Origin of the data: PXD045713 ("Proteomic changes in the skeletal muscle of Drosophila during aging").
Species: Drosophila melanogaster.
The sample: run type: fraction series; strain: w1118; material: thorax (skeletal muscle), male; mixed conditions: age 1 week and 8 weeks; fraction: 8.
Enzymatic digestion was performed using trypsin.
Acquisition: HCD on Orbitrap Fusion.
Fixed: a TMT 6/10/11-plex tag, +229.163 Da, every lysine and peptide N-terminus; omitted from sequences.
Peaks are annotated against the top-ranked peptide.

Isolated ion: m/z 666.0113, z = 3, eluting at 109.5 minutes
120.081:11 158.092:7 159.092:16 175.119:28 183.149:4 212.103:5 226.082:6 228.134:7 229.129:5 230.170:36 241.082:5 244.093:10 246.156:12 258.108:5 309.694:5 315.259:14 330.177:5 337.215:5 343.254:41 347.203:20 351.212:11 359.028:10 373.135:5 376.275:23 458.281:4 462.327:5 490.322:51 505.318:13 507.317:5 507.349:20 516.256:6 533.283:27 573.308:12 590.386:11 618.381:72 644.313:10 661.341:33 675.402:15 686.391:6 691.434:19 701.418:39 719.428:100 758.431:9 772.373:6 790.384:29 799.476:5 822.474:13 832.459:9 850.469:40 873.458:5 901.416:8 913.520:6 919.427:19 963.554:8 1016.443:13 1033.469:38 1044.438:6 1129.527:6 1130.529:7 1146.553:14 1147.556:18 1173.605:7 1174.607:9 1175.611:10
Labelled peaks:
175.119  y1 +R
246.156  y2 +A
347.203  y3 +T
533.283  y4 +W
661.341  y5 +Q
790.384  y6 +E
919.427  y7 +E
1033.469  y8 +N
1146.553  y9 +L
343.254  b1 +L
490.322  b2 +F
618.381  b3 +Q
719.428  b4 +T
850.469  b5 +M
963.554  b6 +L
158.092  y1-NH3
229.129  y2-NH3
330.177  y3-NH3
516.256  y4-NH3
644.313  y5-NH3
772.373  y6-H2O
901.416  y7-H2O
1016.443  y8-NH3
1129.527  y9-NH3
701.418  b4-H2O
832.459  b5-H2O
315.259  a1
462.327  a2
590.386  a3
691.434  a4
822.474  a5
226.082  NE-H2O internal
228.134  LN internal
244.093  NE internal
258.108  EQ internal
373.135  NEE internal
120.081  immonium F
159.092  immonium W
230.170  tag ion
1130.529  y9-NH3 13C
1147.556  y9 13C
Peptide: LFQTMLNEEQWTAR, very high, 99%
Theoretical neutral mass: 1995.0087 Da
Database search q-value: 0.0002
From protein: Alpha-tubulin N-acetyltransferase 1 (Atat, Q9VSY4)
Residues: 138-151
Residues whose order the peaks leave open: none
Further peaks fit a co-eluting peptide: LDDLLNWGR, 2+, precursor 665.87. Ions: b2 458.281, b3 573.308, b4 686.391, y6 758.431, b5 799.476, y7 873.458, b6 913.520